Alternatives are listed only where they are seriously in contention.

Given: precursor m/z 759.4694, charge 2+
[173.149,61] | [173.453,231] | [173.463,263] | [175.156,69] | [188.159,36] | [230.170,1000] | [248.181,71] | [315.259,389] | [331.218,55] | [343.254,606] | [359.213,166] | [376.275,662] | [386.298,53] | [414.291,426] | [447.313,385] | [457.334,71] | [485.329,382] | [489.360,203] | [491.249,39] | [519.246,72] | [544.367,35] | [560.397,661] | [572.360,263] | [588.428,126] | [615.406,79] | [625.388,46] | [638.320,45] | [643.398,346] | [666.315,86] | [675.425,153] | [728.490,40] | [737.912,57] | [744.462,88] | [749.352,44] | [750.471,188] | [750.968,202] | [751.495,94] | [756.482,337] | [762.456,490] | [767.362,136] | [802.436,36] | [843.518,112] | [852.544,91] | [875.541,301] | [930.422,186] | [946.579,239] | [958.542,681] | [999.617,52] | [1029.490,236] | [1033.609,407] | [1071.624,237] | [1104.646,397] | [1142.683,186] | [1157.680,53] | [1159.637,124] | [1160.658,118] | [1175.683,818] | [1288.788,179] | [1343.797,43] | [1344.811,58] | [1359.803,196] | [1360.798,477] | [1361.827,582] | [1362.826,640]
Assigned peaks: 376.275: y(1) +K[TMT6plex]; 447.313: y(2) +A; 560.397: y(3) +I; 675.425: y(4) +D; 762.456: y(5) +S; 875.541: y(6) +L; 946.579: y(7) +A; 1033.609: y(8) +S; 1104.646: y(9) +A; 1175.683: y(10) +A; 343.254: b(1) +[TMT6plex]-I; 414.291: b(2) +A; 485.329: b(3) +A; 572.360: b(4) +S; 643.398: b(5) +A; 756.482: b(6) +L; 843.518: b(7) +S; 958.542: b(8) +D; 1071.624: b(9) +I; 1157.680: y(10)-18; 625.388: b(5)-18; 315.259: a(1); 386.298: a(2); 457.334: a(3); 544.367: a(4); 615.406: a(5); 728.490: a(6); 750.471: prec-18^2+; 230.170: intact tag; 750.968: prec-18^2+ iso1
Call: [TMT6plex]-IAASALSDIAK[TMT6plex]
Est. probability: 0.99
PTMs: a TMT 6/10/11-plex tag on the N-terminus and a TMT 6/10/11-plex tag on K11
Elemental formula: C62[13C]8H122N14[15N]2O20
Mass error: +0.8 ppm
Explained intensity: 66%
Bond coverage: 10 of 10
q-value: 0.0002
Protein: Sperm-associated antigen 6 (SPAG6, O75602)
Protein positions: 186-196
Taxon: Homo sapiens
Observed mass: 1516.924 Da
Probably co-isolated: [TMT6plex]-EC[Carbamidomethyl]FTYVLK[TMT6plex] [z=2] - 489.360: y(2); 519.246: b(2); 588.428: y(3); 666.315: b(3); 751.495: y(4); 767.362: b(4); 852.544: y(5); 930.422: b(5); 1029.490: b(6); 1159.637: y(7)

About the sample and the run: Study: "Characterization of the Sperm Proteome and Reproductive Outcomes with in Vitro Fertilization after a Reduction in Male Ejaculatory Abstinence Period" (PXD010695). Sample: Homo sapiens. The sample: material: sperm from semen; clinical group: normal. Cleaved with trypsin. Data were collected with HCD fragmentation on Orbitrap Fusion.